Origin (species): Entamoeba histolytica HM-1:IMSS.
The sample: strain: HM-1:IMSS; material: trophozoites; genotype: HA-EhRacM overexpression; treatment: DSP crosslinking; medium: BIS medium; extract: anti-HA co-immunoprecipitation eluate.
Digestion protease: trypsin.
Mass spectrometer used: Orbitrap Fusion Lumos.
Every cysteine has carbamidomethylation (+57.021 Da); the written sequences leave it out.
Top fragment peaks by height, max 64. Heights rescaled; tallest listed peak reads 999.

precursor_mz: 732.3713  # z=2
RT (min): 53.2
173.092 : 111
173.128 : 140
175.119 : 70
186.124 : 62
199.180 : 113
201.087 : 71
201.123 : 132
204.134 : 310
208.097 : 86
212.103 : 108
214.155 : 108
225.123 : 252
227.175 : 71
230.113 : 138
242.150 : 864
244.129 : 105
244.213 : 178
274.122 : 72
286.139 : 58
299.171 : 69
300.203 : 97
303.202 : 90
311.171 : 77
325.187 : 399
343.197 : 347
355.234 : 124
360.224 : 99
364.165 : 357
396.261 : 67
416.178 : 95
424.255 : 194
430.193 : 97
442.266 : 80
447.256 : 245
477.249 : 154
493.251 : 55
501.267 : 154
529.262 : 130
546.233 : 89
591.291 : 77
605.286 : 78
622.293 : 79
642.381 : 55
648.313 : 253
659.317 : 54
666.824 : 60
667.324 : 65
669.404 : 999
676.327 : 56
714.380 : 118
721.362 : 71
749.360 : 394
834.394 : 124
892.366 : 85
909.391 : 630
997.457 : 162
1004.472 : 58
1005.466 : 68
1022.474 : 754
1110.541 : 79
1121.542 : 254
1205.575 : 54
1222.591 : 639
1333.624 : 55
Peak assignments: y2 (204.134); y3 (364.165); y4 (477.249); y5 (591.291); y6 (648.313); y7 (749.360); y8 (909.391); y9 (1022.474); y10 (1121.542); y11 (1222.591); b2 (242.150); b3 (343.197); b4 (442.266); y2-18 (186.124); y8-17 (892.366); y9-18 (1004.472); y11-17 (1205.575); y12-17 (1333.624); y12-18^2 (666.824); b2-17 (225.123); b3-18 (325.187); b4-18 (424.255); a2 (214.155); TV-28 internal (173.128); TV internal (201.123); QT-18 internal (212.103); QT internal (230.113); LC internal (274.122); y12-18^2+i (667.324)
Proposed peptide: IQTVLCTGNLCGK
Estimated probability: 99%
Precursor mass error: +0.6 ppm
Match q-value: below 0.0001
From protein: Vacuolar protein sorting-associated protein 29 (EHI_025270, A0A8U0WPU6)
Observed mass: 1462.728 Da